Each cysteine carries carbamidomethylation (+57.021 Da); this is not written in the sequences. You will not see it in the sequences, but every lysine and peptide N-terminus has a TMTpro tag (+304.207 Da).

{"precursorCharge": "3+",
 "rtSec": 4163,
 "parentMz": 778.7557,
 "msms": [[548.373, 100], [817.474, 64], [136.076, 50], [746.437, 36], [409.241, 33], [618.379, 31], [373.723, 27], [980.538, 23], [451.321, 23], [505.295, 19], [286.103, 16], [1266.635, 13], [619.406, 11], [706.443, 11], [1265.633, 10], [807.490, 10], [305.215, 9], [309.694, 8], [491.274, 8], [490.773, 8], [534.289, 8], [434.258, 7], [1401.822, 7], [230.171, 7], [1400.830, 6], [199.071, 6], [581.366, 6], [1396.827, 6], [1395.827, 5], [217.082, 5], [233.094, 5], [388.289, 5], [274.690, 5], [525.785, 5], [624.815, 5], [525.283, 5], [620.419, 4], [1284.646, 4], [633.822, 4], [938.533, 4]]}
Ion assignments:
136.076 → immonium Y
199.071 → SE-H2O internal
217.082 → SE internal
233.094 → MT internal
274.690 → y2 2+
305.215 → tag ion
434.258 → b1
451.321 → y1
505.295 → b2
548.373 → y2
618.379 → b3
619.406 → y3
706.443 → y4
746.437 → b4
807.490 → y5
817.474 → b5
938.533 → y6
980.538 → b6
1265.633 → b9-H2O
1266.635 → b9-H2O M+1
ID: EAIQAYSESLMTSAPK
Assignment confidence: secure
Other candidates: none found
Backbone bonds with an ion: 12 of 15
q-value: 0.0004

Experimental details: Species sampled: Homo sapiens. Recorded for this sample: material: cells. Peptides were produced with trypsin as the protease. Frag. method: HCD.